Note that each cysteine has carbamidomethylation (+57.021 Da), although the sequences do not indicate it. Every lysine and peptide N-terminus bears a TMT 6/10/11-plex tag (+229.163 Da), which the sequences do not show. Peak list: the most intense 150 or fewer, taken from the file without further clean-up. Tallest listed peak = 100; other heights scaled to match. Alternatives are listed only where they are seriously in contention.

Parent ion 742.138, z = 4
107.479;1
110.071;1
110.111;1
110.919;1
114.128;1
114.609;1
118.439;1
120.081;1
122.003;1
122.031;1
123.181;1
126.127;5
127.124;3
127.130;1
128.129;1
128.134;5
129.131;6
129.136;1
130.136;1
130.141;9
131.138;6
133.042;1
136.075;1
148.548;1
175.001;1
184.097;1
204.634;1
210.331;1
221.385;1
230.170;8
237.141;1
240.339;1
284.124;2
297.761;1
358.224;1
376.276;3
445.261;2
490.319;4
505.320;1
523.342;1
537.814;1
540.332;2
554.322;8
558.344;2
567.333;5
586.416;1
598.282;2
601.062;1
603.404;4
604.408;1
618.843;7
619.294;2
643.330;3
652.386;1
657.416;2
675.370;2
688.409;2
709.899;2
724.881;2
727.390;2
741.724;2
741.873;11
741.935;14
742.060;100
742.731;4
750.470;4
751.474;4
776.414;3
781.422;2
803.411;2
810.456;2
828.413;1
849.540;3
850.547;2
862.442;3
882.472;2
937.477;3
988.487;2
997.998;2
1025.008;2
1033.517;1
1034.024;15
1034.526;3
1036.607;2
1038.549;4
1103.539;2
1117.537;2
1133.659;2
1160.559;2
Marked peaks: y1 +K at 376.276 | y2 +E at 505.320 | y4 +CY at 828.413 | y6 +PI at 1038.549 | y9(2+) +SHK at 810.456 | y16(3+) at 803.411 | b2 +AG at 358.224 | b3 +S at 445.261 | b4 +I at 558.344 | b5 +V at 657.416 | b9 at 1103.539 | b10 +G at 1160.559 | b14(3+) at 643.330 | b4-H2O at 540.332 | immonium H at 110.071 | immonium C(cam) at 133.042 | immonium Y at 136.075 | tag ion at 230.170 | reporter at 126.127 | reporter at 127.124 | reporter at 127.130 | reporter at 128.129 | reporter at 128.134 | reporter at 129.131 | reporter at 129.136 | reporter at 130.136 | reporter at 130.141 | reporter at 131.138
Interpretation: AGSIVCGNDGWSHKPICYEK (confident)
Molecular formula: C122[13C]12H208N31[15N]3O37S2
Share of listed intensity explained: 24%
Bond coverage: 11 of 19
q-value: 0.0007
Protein match: Sushi domain-containing protein (CFH, A0ABI7ZF47)
Residues: 547-566
Precursor neutral mass: 2964.523 Da
Order not fixed by the main ion series: A1-G2, C6-D9, S12-K14, P15-I16, C17-Y18
Likely also present: CATITPDEARVEEFK/3 at m/z 742.06, with y2 at 523.342 | y3 at 652.386 | b4 at 675.370 | b5 at 776.414 | y6 at 1036.607 | b8 at 1117.537

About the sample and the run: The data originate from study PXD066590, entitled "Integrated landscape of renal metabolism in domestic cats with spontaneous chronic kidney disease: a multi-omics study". Sample from Felis catus. Sample conditions: material: kidney medulla. The peptides come from proteins digested with trypsin. The instrument used was Orbitrap Fusion Lumos.